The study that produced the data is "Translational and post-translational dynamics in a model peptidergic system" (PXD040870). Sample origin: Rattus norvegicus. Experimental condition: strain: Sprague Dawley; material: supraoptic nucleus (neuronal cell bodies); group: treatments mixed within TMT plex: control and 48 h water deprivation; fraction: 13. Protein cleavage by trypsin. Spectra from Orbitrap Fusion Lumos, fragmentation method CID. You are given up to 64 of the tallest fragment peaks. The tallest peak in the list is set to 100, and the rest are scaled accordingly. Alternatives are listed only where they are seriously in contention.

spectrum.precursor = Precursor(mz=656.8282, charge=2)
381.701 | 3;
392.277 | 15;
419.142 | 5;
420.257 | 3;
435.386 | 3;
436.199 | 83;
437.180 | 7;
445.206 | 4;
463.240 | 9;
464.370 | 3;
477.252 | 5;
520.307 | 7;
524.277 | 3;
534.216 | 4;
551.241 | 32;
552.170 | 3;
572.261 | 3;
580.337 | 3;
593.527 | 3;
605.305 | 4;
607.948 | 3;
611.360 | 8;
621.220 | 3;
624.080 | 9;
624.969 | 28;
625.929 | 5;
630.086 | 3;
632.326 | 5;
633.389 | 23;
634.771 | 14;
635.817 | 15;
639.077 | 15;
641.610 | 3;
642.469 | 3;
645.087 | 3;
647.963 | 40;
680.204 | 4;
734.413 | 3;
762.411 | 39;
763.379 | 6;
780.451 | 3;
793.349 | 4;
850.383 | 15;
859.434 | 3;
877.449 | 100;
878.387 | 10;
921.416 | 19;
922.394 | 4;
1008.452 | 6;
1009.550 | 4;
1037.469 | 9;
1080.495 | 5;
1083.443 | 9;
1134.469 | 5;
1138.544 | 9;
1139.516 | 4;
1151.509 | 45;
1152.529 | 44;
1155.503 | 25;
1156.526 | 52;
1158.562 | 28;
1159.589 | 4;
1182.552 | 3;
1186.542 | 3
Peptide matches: {"[TMTpro]-SAGLEDC[Carbamidomethyl]TR": 0.99}
Formula: C46[13C]7H90N14[15N]2O20S
Calculated mass: 1311.6414 Da
Bond coverage: 8 of 8
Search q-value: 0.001
Precursor neutral mass: 1311.642 Da
Annotation: 436.199 = y3, 551.241 = y4, 793.349 = y6, 850.383 = y7, 921.416 = y8, 520.307 = b3, 633.389 = b4, 762.411 = b5, 877.449 = b6, 1037.469 = b7, 1138.544 = b8, 534.216 = y4-NH3, 859.434 = b6-H2O